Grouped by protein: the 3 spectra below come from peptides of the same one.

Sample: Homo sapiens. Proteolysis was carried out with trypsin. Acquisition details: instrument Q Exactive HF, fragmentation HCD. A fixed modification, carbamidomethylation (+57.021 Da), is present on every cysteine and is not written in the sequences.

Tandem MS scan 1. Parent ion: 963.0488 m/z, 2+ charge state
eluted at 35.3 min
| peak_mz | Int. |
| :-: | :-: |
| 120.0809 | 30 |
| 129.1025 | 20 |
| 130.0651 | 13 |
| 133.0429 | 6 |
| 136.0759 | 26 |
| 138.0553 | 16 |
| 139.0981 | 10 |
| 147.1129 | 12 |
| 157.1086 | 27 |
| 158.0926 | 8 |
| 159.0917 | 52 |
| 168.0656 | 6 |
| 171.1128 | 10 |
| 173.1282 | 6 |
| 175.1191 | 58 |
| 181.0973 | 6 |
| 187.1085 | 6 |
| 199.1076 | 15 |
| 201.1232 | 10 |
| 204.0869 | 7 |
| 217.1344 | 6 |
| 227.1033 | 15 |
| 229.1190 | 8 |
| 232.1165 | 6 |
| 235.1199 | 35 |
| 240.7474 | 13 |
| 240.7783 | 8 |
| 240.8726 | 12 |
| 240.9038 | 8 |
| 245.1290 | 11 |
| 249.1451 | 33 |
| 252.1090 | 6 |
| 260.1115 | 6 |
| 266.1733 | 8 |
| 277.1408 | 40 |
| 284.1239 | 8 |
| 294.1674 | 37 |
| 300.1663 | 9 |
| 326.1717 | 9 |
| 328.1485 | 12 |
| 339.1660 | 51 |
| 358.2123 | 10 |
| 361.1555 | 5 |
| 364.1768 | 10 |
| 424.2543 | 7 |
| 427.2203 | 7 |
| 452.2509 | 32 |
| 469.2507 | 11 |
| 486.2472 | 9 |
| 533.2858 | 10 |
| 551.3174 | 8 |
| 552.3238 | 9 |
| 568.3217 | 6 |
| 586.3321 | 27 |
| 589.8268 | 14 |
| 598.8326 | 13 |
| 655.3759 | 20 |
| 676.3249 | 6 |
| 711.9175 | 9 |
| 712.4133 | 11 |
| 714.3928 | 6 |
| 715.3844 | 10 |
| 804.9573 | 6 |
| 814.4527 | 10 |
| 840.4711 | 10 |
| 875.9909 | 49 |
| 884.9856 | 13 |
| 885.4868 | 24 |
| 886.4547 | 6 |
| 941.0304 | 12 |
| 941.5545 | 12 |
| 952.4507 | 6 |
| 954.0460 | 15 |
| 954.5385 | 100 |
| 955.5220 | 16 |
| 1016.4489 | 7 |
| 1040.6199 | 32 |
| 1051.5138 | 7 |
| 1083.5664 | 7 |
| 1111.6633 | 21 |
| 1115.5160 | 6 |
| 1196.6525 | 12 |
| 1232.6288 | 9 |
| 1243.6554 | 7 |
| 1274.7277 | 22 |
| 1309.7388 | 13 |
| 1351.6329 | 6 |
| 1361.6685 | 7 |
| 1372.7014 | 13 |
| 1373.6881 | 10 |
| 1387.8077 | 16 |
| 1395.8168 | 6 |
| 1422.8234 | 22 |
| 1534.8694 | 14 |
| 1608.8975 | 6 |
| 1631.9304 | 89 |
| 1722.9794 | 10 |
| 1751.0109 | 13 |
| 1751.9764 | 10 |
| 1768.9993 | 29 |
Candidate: RHPFLYAPTILLWAAR (0.99)
Marked peaks: imm F 120.0809; imm Y 136.0759; y1-H2O 157.1086; y1-NH3 158.0926; imm W 159.0917; internal PT-CO 171.1128; y1 175.1191; internal PT-H2O 181.0973; internal PT 199.1076; internal PF-CO 217.1344; internal HP 235.1199; internal PF 245.1290; a2 266.1733; b2-NH3 277.1408; b2 294.1674; y3-NH3 300.1663; internal PFL 358.2123; y4-NH3 486.2472; b9-H2O^2+ 533.2858; b10-H2O^2+ 589.8268; b10^2+ 598.8326; b11^2+ 655.3759; b12^2+ 711.9175; y6-NH3 712.4133; b13^2+ 804.9573; b14^2+ 840.4711; b15^2+ 875.9909; y15^2+ 884.9856; b7 885.4868; precursor-H2O^2+ 954.0460; precursor-NH3^2+ 954.5385; y9 1040.6199; b9 1083.5664; y10 1111.6633; b10 1196.6525; y11 1274.7277; b11 1309.7388; y12 1387.8077; b12 1422.8234; y13 1534.8694; b13 1608.8975; y14 1631.9304; y15-NH3 1751.9764; y15 1768.9993

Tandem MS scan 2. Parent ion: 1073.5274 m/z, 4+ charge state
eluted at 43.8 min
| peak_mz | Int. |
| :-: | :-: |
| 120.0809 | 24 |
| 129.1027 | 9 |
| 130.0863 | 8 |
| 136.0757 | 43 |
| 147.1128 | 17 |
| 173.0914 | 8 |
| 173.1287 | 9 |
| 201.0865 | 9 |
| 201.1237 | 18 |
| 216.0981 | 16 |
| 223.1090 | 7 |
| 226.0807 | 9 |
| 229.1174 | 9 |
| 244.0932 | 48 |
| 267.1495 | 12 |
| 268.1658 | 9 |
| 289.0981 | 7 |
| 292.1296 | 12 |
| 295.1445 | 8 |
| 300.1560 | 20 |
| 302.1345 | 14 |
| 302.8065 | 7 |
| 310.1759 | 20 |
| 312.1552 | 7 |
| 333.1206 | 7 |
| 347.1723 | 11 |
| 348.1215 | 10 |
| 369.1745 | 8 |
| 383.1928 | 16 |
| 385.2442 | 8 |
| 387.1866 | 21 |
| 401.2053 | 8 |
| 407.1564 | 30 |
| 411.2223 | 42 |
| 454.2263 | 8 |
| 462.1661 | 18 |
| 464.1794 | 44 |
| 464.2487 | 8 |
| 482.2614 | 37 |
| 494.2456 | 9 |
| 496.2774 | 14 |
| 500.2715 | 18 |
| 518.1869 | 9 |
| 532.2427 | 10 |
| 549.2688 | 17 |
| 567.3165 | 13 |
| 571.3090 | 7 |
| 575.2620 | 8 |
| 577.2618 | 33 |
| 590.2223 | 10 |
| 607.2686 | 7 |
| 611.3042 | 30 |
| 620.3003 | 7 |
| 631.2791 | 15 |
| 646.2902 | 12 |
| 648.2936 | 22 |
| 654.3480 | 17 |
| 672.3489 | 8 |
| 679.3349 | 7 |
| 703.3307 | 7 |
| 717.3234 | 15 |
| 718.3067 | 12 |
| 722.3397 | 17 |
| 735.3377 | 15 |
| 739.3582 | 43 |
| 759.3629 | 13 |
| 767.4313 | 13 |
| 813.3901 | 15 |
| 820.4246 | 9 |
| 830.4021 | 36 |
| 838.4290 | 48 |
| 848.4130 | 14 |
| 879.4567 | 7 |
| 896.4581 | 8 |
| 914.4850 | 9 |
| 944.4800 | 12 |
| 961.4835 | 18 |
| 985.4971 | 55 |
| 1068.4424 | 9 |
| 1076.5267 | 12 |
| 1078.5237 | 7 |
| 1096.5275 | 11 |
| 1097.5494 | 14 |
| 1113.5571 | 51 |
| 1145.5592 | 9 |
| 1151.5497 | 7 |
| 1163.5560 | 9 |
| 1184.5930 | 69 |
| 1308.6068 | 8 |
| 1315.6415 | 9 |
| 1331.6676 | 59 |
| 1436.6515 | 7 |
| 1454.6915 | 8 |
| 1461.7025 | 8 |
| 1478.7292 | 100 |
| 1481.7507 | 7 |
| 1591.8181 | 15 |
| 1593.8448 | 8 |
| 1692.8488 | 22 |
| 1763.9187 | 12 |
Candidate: NEYGIASILDSYQCTAEISLADLATIFFAQFVQEATYK (0.99)
Marked peaks: imm F 120.0809; y1-H2O 129.1027; y1-NH3 130.0863; imm Y 136.0757; y1 147.1128; internal TA 173.0914; internal SI-CO 173.1287; internal AE 201.0865; internal SI 201.1237; a2 216.0981; b2-H2O 226.0807; internal LD 229.1174; b2 244.0932; internal FF-CO 267.1495; internal QC 289.0981; internal YQ 292.1296; internal FF 295.1445; internal LAD 300.1560; internal TAE 302.1345; y2 310.1759; internal CTA 333.1206; internal FAQ 347.1723; internal IASI 385.2442; internal SLAD 387.1866; internal AEIS 401.2053; b3 407.1564; y3 411.2223; internal CTAE 462.1661; b4 464.1794; y4-H2O 464.2487; y4 482.2614; a5 549.2688; b5 577.2618; y5 611.3042; a6 620.3003; b6-NH3 631.2791; b6 648.2936; b7-H2O 717.3234; b7-NH3 718.3067; y6-NH3 722.3397; b7 735.3377; y6 739.3582; y7-H2O 820.4246; b8-H2O 830.4021; y7 838.4290; b8 848.4130; b9-NH3 944.4800; y8 985.4971; b10 1076.5267; y9-NH3 1096.5275; y9 1113.5571; b11-H2O 1145.5592; b11 1163.5560; y10 1184.5930; b12-H2O 1308.6068; y11 1331.6676; b13 1454.6915; y12-NH3 1461.7025; y12 1478.7292; y13 1591.8181; y14 1692.8488; y15 1763.9187

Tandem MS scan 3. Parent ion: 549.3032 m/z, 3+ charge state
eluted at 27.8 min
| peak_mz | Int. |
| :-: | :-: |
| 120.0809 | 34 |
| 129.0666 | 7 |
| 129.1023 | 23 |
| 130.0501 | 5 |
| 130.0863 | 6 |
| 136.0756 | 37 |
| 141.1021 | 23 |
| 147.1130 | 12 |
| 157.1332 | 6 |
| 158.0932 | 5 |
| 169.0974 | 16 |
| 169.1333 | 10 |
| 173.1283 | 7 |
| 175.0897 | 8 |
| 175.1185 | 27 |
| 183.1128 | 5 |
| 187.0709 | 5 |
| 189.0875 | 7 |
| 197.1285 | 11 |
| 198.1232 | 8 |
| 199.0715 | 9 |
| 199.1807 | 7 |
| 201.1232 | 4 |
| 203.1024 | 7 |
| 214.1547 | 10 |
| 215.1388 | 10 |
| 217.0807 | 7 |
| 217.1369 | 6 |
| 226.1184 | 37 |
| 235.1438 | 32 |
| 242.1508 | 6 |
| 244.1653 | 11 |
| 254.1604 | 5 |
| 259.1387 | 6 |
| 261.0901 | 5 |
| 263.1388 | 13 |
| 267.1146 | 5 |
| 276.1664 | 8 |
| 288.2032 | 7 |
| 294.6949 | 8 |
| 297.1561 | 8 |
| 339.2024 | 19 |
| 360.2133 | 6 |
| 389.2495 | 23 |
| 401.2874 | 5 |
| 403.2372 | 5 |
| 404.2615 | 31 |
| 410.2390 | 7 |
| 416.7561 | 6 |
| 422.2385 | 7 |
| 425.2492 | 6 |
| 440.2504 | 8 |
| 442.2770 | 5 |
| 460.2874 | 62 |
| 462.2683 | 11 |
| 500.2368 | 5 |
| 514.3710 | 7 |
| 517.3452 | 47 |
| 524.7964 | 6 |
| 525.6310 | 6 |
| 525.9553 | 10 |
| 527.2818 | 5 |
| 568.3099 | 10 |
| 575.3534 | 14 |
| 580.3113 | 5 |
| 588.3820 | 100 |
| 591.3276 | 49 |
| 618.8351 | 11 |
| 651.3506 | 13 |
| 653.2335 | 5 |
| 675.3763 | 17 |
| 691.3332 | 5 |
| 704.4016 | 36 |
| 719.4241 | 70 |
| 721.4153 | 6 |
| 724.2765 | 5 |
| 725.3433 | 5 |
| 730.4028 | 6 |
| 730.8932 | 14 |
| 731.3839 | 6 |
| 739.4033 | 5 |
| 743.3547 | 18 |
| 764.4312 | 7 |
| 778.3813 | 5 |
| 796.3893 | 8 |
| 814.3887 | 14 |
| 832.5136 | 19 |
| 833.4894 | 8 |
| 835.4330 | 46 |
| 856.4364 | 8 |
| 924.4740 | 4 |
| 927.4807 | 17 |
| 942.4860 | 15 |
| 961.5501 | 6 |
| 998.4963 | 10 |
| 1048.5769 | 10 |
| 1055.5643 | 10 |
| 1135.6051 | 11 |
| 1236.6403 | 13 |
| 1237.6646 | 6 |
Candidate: APQLTSSELMAITRK (0.99)
Marked peaks: y1-H2O 129.1023; y1-NH3 130.0863; a2 141.1021; y1 147.1130; b2 169.0974; y5^2+ 294.6949; b3 297.1561; internal PQL 339.2024; y6^2+ 360.2133; y3 404.2615; b4 410.2390; y7^2+ 416.7561; internal PQLT 440.2504; internal AITR 442.2770; y4 517.3452; y9^2+ 524.7964; internal PQLTS 527.2818; y10^2+ 568.3099; b6-H2O 580.3113; y5 588.3820; y11^2+ 618.8351; y12^2+ 675.3763; y6 719.4241; y13-H2O^2+ 730.4028; y13-NH3^2+ 730.8932; y13^2+ 739.4033; b8-H2O 796.3893; b8 814.3887; y7 832.5136; b9 927.4807; y8 961.5501; y9 1048.5769; y10 1135.6051

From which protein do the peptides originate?
Alpha-fetoprotein (AFP, P02771).

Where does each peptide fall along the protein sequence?
NEYGIASILDSYQCTAEISLADLATIFFAQFVQEATYK (24-61), RHPFLYAPTILLWAAR (169-184), APQLTSSELMAITRK (439-453).

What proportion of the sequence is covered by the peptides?
The covered part amounts to 69 of 609 residues (11%).